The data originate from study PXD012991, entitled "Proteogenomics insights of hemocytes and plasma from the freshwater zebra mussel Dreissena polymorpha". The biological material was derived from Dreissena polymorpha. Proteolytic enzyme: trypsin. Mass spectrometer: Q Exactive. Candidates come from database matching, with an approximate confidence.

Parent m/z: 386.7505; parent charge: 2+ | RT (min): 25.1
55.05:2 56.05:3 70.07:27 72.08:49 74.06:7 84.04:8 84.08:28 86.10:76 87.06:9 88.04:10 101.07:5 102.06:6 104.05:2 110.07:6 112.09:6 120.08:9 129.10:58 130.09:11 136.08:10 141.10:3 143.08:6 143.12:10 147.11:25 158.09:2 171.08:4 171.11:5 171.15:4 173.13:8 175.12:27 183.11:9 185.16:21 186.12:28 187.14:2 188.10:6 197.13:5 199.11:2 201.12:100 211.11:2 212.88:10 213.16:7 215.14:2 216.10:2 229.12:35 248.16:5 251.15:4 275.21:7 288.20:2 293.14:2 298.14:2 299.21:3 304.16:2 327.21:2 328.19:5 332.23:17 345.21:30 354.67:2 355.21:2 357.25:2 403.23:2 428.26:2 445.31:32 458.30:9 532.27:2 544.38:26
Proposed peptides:
1. DLVLGKK [probable, 95%]
Modified residues: none | Mass error: +1.3 ppm | Matched intensity: 68% | Backbone bonds with an ion: 5 of 6 | Neutral mass: 771.486 Da | Stretches of unproven order: D1-L2
Peak labels:
72.08 imm. V
84.08 imm. K-NH3
86.10 imm. L/I
88.04 a1
129.10 y1-H2O
130.09 y1-NH3
143.12 internal LG-CO
147.11 y1
171.11 internal LG
185.16 internal LV-CO
186.12 internal GK
201.12 a2
211.11 b2-H2O
213.16 internal LV
229.12 b2
275.21 y2
299.21 internal LGK
328.19 b3
332.23 y3
445.31 y4
544.38 y5